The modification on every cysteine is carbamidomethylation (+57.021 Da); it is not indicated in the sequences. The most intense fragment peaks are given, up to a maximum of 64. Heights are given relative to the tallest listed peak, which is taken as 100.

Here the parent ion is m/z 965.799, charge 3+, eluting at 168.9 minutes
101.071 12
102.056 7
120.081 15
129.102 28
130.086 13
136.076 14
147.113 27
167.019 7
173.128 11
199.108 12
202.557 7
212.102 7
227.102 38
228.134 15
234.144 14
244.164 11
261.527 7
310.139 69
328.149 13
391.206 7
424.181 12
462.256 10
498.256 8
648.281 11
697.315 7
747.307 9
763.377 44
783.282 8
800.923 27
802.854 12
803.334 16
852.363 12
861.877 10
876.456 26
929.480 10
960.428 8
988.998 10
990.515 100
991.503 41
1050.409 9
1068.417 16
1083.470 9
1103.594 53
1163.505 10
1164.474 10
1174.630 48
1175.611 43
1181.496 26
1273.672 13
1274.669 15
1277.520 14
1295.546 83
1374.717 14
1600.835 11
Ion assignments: y1+ +K = 147.113, y2+ +S = 234.144, y4+ +DL = 462.256, y7+ +SDV = 763.377, y8+ +L = 876.456, y9+ +N = 990.515, y10+ +I = 1103.594, y11+ +A = 1174.630, y15+ = 1600.835, y15++ = 800.923, b7+ = 783.282, b10+ +SPT = 1068.417, b11+ +L = 1181.496, b12+ +N = 1295.546, b12++ = 648.281, y1-H2O+ = 129.102, y1-NH3+ = 130.086, b10-H2O+ = 1050.409, b11-H2O+ = 1163.505, b11-NH3+ = 1164.474, b12-H2O+ = 1277.520, b15-H2O++ = 802.854, b15-NH3++ = 803.334, b16-H2O++ = 852.363, a1+ = 102.056, internal PT = 199.108, internal NP = 212.102, internal PE = 227.102, internal LN = 228.134, internal PET-H2O = 310.139, internal PET = 328.149, internal PETVA = 498.256, immonium Q = 101.071
Interpretation: EN(deam)QGSHESPTLNPETVAINLSDVDLSK
Reliability: 65%
Alternative assignments: ENQ(deam)GSHESPTLNPETVAINLSDVDLSK 25%
From protein: Tumor necrosis factor receptor superfamily member 6 (FAS, P25445)
Location: 205-231
Observed mass: 2894.375 Da

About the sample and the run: Sample from Homo sapiens. Sample conditions: method: Q Exactive, LC-MS/MS. Enzymatic digestion was performed using trypsin. Precursor fragmentation: HCD.